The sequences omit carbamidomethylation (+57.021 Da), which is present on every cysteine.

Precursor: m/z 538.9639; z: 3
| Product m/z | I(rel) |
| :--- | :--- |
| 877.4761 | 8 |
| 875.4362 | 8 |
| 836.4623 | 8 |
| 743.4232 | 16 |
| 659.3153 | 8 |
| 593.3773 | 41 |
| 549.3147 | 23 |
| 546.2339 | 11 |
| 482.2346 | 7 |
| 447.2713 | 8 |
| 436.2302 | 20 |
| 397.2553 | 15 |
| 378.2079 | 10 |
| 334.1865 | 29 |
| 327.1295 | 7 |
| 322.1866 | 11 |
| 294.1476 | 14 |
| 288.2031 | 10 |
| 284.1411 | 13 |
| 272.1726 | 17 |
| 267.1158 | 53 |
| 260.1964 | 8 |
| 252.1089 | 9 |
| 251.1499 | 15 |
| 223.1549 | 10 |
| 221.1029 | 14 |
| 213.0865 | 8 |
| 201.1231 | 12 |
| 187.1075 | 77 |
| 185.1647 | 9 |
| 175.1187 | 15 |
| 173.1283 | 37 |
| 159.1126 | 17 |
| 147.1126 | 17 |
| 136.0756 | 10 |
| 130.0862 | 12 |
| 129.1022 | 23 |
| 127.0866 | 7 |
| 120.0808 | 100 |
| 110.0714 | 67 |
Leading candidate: IAHNLPDNFPVHIK
Estimated probability: 99%
Modifications: none
Chemical formula: C75H115N21O19
Calculated mass: 1613.8678 Da
Intensity explained: 54%
Specificity: one end was not made by the enzyme
Order taken from the database: I1-H3, P6-N8, P10-V11
Ions assigned: y1 147.1126, y2 260.1964, y3 397.2553, y5 593.3773, b3 322.1866, b4 436.2302, b5 549.3147, b8 875.4362, y1-H2O 129.1022, y1-NH3 130.0862, int. PD 213.0865, int. HI-CO 223.1549, int. HI 251.1499, int. HN 252.1089, int. PDN 327.1295, int. PVH 334.1865, int. PVHI 447.2713, H immonium 110.0714, F immonium 120.0808

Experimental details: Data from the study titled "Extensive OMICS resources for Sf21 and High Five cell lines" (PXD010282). The study's record names Spodoptera frugiperda and Trichoplusia ni. Sample conditions: strain: Sf21; material: cells; extract: tryptic peptides, high pH reversed-phase prefractionated; method: MaxQuant Andromeda peak list, HCD FTMS. The proteins underwent trypsin digestion. Charge deconvolution was applied to those fragments whose charge was readable.